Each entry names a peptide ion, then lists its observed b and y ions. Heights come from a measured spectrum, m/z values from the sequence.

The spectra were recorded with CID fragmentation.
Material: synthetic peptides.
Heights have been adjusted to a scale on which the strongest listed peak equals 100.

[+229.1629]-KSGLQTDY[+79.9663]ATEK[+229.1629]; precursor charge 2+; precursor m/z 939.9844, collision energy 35
358.265(5%) [b1]
376.276(47%) [y1]
445.297(54%) [b2]
502.319(12%) [b3]
505.318(22%) [y2]
601.786(2%) [b8++]
606.366(20%) [y3]
615.403(19%) [b4]
637.305(2%) [b9++]
677.403(28%) [y4]
689.329(6%) [y9++]
743.461(25%) [b5]
752.350(9%) [b11++]
761.355(7%) [y11++]
844.509(28%) [b6]
920.433(100%) [y5]
959.536(93%) [b7]
1035.460(16%) [y6]
1136.507(23%) [y7]
1202.566(12%) [b8]
1264.566(2%) [y8]
1273.603(12%) [b9]
1374.650(4%) [b10]
1377.650(12%) [y9]
1434.672(77%) [y10]
1503.693(23%) [b11]
1521.703(11%) [y11]

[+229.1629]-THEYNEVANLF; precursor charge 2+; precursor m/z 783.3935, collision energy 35
464.250(1%) [y4]
502.238(6%) [b6++]
551.772(7%) [b7++]
587.291(8%) [b8++]
597.319(1%) [b3]
618.288(2%) [y10++]
644.312(68%) [b9++]
692.361(5%) [y6]
700.854(100%) [b10++]
760.383(4%) [b4]
874.426(1%) [b5]
1003.468(3%) [b6]
1102.537(8%) [b7]
1173.574(6%) [b8]

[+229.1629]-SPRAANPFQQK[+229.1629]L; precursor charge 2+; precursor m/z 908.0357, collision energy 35
317.202(6%) [b1]
489.360(11%) [y2]
535.801(1%) [b8++]
552.324(1%) [y7++]
570.356(7%) [b3]
599.830(4%) [b9++]
617.418(15%) [y3]
641.393(2%) [b4]
663.859(4%) [b10++]
701.412(1%) [y10++]
712.430(7%) [b5]
745.477(11%) [y4]
749.938(35%) [y11++]
826.473(28%) [b6]
842.488(100%) [b11++]
892.545(18%) [y5]
923.526(1%) [b7]
989.598(40%) [y6]
1070.594(9%) [b8]
1103.641(10%) [y7]
1174.678(8%) [y8]
1198.653(16%) [b9]
1245.715(11%) [y9]
1326.712(12%) [b10]
1498.869(7%) [y11]

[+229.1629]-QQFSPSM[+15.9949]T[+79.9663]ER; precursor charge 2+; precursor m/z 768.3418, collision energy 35
304.162(3%) [y2]
633.356(1%) [b3]
719.243(100%) [y5]
720.388(24%) [b4]
816.296(1%) [y6]

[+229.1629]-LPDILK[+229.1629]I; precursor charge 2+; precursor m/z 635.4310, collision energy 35
343.254(43%) [b1]
464.307(2%) [y6++]
489.360(9%) [y2]
555.334(40%) [b3]
569.884(16%) [b6++]
602.444(9%) [y3]
668.418(5%) [b4]
715.528(41%) [y4]
781.502(4%) [b5]
830.555(2%) [y5]
927.608(100%) [y6]

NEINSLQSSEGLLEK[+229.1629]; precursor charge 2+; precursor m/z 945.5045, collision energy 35
357.177(14%) [b3]
376.276(93%) [y1]
471.220(7%) [b4]
502.795(3%) [y7++]
505.318(69%) [y2]
546.311(14%) [y8++]
558.252(14%) [b5]
610.340(10%) [y9++]
618.402(62%) [y3]
666.882(10%) [y10++]
671.336(21%) [b6]
710.398(7%) [y11++]
731.486(21%) [y4]
767.420(28%) [y12++]
788.508(97%) [y5]
799.394(59%) [b7]
823.962(41%) [y13++]
886.427(41%) [b8]
888.483(38%) [y14++]
917.551(93%) [y6]
973.458(10%) [b9]
1004.583(55%) [y7]
1091.615(100%) [y8]
1102.501(17%) [b10]
1159.523(7%) [b11]
1219.673(59%) [y9]
1272.607(17%) [b12]
1332.757(14%) [y10]
1385.691(21%) [b13]
1419.789(31%) [y11]
1514.733(52%) [b14]
1533.832(24%) [y12]

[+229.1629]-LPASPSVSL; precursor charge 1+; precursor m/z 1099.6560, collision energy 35
343.254(21%) [b1]
440.307(7%) [b2]
502.287(24%) [y5]
511.344(24%) [b3]
589.319(9%) [y6]
598.376(67%) [b4]
695.429(1%) [b5]
757.409(100%) [y8]
782.461(25%) [b6]
881.529(70%) [b7]
968.561(41%) [b8]

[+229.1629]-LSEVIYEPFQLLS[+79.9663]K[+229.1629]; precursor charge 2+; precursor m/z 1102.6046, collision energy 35
343.254(10%) [b1]
376.276(30%) [y1]
430.286(3%) [b2]
543.274(3%) [y2]
559.329(14%) [b3]
571.315(2%) [y7++]
635.836(2%) [y8++]
656.358(4%) [y3]
658.397(4%) [b4]
769.442(43%) [y4]
771.481(7%) [b5]
773.910(4%) [y10++]
823.444(9%) [y11++]
887.965(5%) [y12++]
897.501(15%) [y5]
931.481(17%) [y13++]
934.545(7%) [b6]
1044.569(100%) [y6]
1063.587(52%) [b7]
1160.640(3%) [b8]
1270.665(1%) [y8]
1433.728(3%) [y9]
1546.812(1%) [y10]
1548.851(1%) [b11]
1645.880(3%) [y11]
1774.923(1%) [y12]
1828.934(4%) [b13]
1861.955(6%) [y13]

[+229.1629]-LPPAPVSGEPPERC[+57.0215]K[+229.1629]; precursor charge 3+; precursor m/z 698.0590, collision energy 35
343.254(34%) [b1]
346.707(4%) [y3++]
376.276(2%) [y1]
440.307(1%) [b2]
508.281(69%) [y6++]
536.306(2%) [y2]
537.360(1%) [b3]
601.313(1%) [y8++]
608.397(7%) [b4]
644.829(8%) [y9++]
742.890(12%) [y11++]
778.409(7%) [y12++]
804.518(2%) [b6]
826.935(9%) [y13++]
858.951(2%) [b14++]
875.461(100%) [y14++]
1015.556(7%) [y6]
1077.614(25%) [b9]
1484.773(1%) [y11]

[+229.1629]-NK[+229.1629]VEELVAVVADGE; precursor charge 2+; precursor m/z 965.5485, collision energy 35
391.146(1%) [y4]
490.214(3%) [y5]
589.283(1%) [y6]
635.892(33%) [b7++]
660.320(2%) [y7]
671.411(52%) [b8++]
701.471(2%) [b2]
720.945(100%) [b9++]
759.388(2%) [y8]
770.479(27%) [b10++]
793.946(2%) [y13++]
800.539(4%) [b3]
805.998(18%) [b11++]
863.511(57%) [b12++]
872.472(2%) [y9]
892.022(31%) [b13++]
929.582(4%) [b4]
1001.515(1%) [y10]
1058.625(3%) [b5]
1171.709(4%) [b6]
1270.777(9%) [b7]
1341.814(7%) [b8]
1440.883(9%) [b9]
1539.951(4%) [b10]

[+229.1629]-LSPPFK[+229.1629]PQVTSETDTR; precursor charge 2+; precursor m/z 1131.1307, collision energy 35
343.254(6%) [b1]
430.286(13%) [b2]
492.241(2%) [y4]
527.339(3%) [b3]
624.392(2%) [b4]
677.418(1%) [b8++]
708.316(2%) [y6]
726.953(1%) [b9++]
745.904(1%) [y11++]
771.460(4%) [b5]
777.476(2%) [b10++]
809.364(6%) [y7]
819.438(1%) [y12++]
820.992(2%) [b11++]
867.965(5%) [y13++]
885.514(4%) [b12++]
908.432(6%) [y8]
916.491(100%) [y14++]
960.007(33%) [y15++]
993.551(11%) [b14++]
1036.491(3%) [y9]
1044.075(8%) [b15++]
1133.543(5%) [y10]
1353.829(2%) [b8]
1452.898(4%) [b9]
1490.801(5%) [y11]
1553.946(1%) [b10]
1637.870(3%) [y12]
1734.922(5%) [y13]
1770.020(4%) [b12]
1831.975(21%) [y14]
1871.068(2%) [b13]
1919.007(8%) [y15]
1986.095(29%) [b14]